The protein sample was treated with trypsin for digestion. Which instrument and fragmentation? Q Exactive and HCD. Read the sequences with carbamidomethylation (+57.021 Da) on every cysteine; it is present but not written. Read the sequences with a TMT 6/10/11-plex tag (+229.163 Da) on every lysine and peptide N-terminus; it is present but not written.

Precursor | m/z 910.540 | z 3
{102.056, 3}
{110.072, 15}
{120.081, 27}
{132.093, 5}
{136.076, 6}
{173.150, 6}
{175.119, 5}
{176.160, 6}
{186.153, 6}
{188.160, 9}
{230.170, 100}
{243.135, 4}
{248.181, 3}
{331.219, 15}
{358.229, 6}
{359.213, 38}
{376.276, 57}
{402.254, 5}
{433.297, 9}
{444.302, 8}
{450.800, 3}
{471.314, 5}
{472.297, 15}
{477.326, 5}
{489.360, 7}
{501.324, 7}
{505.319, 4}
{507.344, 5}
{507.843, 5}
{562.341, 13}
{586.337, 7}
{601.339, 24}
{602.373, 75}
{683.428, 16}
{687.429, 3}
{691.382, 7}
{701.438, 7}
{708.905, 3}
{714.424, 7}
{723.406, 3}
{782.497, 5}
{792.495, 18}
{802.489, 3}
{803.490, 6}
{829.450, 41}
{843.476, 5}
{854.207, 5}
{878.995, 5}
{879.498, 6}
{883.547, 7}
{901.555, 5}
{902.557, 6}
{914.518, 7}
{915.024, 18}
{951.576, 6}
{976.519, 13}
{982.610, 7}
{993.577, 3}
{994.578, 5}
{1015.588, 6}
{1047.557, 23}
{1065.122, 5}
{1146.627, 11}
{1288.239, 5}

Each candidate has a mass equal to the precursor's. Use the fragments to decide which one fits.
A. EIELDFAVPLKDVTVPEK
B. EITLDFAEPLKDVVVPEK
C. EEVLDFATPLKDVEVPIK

Option A, EIELDFAVPLKDVTVPEK. Totals of matched b and y ions: 17 for A, 6 for B and 4 for C.

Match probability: 99%
Fragment matches: 230.170 tag ion, 602.373 y3, 376.276 y1, 829.450 b5, 359.213 b1, 120.081 immonium F, 601.339 b3, 1047.557 b7, 915.024 b12++, 792.495 y10++, 683.428 y4-H2O, 472.297 b2, 331.219 a1, 976.519 b6, 1146.627 b8, 444.302 a2, 714.424 b4, 883.547 y6-H2O, 701.438 y4, 902.557 y6 isotope, 901.555 y6, 782.497 internal-PLKDV, 505.319 y2, 243.135 internal-IE, 687.429 y8++, 102.056 immonium E, 802.489 y5